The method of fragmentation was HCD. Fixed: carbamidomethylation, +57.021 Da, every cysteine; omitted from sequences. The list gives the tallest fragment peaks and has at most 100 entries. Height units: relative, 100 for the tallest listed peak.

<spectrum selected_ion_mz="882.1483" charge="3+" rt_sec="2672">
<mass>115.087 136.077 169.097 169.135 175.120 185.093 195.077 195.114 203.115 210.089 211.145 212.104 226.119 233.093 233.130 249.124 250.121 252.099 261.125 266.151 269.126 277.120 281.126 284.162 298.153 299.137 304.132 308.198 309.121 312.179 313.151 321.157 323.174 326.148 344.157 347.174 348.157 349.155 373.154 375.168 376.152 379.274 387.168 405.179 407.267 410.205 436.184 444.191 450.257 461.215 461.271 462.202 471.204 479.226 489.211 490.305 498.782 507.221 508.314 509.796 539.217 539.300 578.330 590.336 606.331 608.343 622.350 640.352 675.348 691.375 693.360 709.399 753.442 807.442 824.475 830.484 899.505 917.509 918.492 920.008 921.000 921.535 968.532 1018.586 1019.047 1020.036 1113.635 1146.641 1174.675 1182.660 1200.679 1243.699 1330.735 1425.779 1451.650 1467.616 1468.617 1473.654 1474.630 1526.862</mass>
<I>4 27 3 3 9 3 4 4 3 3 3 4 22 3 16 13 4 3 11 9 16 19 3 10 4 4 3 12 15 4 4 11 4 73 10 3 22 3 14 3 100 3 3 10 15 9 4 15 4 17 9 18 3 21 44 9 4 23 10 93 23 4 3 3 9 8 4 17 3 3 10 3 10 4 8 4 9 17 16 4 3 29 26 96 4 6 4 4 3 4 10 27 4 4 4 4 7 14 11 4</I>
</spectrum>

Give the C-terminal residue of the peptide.
Arginine (R).

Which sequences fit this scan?
NSPPLVTPPQSPVSPQPPAITQVHR
Assignment confidence: 98%
Competing matches: -

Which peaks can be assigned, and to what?
  175.120 y1
  266.151 int PPA
  281.126 b3-H2O
  284.162 int SPV
  299.137 b3
  308.198 int PPL
  312.179 y2
  313.151 int PQS
  323.174 int PPQ
  407.267 int PPLV
  410.205 int PPQS
  461.271 y8 2+
  508.314 int PPLVT
  509.796 y9 2+
  539.300 y4
  590.336 b6-H2O
  606.331 int PPQSPV
  608.343 b6
  622.350 y11 2+
  640.352 y5
  691.375 b7-H2O
  709.399 b7
  753.442 y6
  807.442 y15 2+
  824.475 y7
  920.008 y17 2+
  921.535 y8
  968.532 y18 2+
  1018.586 y9
  1019.047 y19 2+
  1146.641 y10
  1243.699 y11
  1330.735 y12
  1526.862 y14